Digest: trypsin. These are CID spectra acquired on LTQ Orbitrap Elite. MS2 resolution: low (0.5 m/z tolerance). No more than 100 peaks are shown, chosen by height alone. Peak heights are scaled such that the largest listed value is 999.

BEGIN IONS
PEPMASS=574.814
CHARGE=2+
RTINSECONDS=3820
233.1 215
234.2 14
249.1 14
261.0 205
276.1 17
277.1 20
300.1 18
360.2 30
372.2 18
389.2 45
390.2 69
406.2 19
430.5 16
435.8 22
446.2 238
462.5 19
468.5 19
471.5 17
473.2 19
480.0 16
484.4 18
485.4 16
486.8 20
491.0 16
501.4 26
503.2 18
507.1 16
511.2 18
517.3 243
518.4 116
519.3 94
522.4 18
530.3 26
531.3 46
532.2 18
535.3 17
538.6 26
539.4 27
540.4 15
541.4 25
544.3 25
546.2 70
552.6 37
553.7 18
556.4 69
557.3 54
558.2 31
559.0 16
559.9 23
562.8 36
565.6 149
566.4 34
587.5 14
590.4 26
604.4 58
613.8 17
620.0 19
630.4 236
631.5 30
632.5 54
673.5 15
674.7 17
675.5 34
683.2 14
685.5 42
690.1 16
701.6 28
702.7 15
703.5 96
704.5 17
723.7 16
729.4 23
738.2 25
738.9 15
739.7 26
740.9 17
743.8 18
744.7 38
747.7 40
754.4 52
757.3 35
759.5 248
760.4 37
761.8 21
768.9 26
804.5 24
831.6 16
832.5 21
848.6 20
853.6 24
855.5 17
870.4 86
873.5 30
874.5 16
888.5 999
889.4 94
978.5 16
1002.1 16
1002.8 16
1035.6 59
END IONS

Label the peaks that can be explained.
* 233.1 = a2
* 261.0 = b2
* 389.2 = y3
* 390.2 = b3
* 446.2 = y4
* 501.4 = b4-H2O
* 517.3 = y5
* 519.3 = b4
* 565.6 = parent-H2O++
* 630.4 = y6
* 631.5 = y6 isotope
* 632.5 = b5
* 703.5 = b6
* 704.5 = b6 isotope
* 759.5 = y7
* 873.5 = b8
* 874.5 = b8 isotope
* 888.5 = y8
* 889.4 = y8 isotope
* 1035.6 = y9

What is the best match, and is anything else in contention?
LFEEIAGLEK
Match probability: 99%

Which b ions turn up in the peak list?
b2, b3, b4, b5, b6 and b8.

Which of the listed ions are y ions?
y3, y4, y5, y6, y7, y8 and y9.